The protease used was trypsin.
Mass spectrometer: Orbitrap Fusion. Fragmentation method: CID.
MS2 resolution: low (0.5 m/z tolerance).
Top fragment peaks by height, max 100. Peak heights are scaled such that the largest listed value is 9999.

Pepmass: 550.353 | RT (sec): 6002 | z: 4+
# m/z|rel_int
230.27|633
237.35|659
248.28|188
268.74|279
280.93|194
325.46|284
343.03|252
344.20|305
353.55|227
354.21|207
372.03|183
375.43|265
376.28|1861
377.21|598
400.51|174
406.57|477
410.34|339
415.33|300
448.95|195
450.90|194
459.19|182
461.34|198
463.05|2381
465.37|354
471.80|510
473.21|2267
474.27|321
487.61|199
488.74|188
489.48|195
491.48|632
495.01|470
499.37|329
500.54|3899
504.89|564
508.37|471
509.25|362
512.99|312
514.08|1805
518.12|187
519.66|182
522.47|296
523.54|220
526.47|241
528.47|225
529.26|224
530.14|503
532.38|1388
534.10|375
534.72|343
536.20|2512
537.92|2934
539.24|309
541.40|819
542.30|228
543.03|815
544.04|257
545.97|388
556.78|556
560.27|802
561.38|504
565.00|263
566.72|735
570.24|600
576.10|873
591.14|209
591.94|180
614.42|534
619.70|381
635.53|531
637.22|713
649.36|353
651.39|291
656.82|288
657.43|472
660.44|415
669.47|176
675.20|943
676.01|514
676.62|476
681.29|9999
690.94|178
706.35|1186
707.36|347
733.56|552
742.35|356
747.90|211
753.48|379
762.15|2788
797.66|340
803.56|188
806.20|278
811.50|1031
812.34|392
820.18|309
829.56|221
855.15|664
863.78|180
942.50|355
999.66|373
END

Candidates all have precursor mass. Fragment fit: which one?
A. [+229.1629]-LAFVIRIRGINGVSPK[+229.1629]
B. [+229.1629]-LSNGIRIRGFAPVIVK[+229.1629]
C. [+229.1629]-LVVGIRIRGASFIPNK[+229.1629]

A, [+229.1629]-LAFVIRIRGINGVSPK[+229.1629].

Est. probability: 0.99
Ions assigned: y8²⁺ (500.54) | y2 (473.21) | y1 (376.28) | b12³⁺ or y12³⁺ (514.08) | b14³⁺ (576.10) | y3 (560.27) | y1 M+1 (377.21) | b4 (660.44) | y2 M+1 (474.27)